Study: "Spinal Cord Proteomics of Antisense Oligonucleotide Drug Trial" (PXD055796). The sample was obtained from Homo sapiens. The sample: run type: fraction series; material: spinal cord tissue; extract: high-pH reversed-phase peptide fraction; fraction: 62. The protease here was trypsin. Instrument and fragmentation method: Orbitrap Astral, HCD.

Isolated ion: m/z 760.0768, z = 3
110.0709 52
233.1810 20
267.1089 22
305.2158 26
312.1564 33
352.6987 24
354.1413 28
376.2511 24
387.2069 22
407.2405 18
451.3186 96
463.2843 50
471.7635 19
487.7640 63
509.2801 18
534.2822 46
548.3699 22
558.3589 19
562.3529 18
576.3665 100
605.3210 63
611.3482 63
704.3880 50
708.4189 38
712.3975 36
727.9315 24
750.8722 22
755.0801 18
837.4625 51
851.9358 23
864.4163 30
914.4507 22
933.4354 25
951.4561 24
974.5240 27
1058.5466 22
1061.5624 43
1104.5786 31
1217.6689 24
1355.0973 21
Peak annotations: 451.3186 is y1 | 708.4189 is y3 | 837.4625 is y4 | 974.5240 is y5 | 487.7640 is y5^2 | 1061.5624 is y6 | 851.9358 is y13^2 | 376.2511 is b1 | 463.2843 is b2 | 576.3665 is b3 | 1104.5786 is b9 | 1217.6689 is b10 | 914.4507 is b15^2 | 562.3529 is y2-17 | 558.3589 is b3-18 | 548.3699 is a3 | 267.1089 is int. HE | 354.1413 is int. SHE | 110.0709 is imm H | 305.2158 is tag ion
Top candidate: (+304.21)-ASLPTGEGSISHEEQK(+304.21)
Match probability: 0.99
Mass error: -0.5 ppm; Cleavages seen: 9 of 15; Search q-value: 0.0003; Source protein: MICOS complex subunit MIC25 (CHCHD6, Q9BRQ6); Protein positions: 118-133; Neutral mass: 2277.209 Da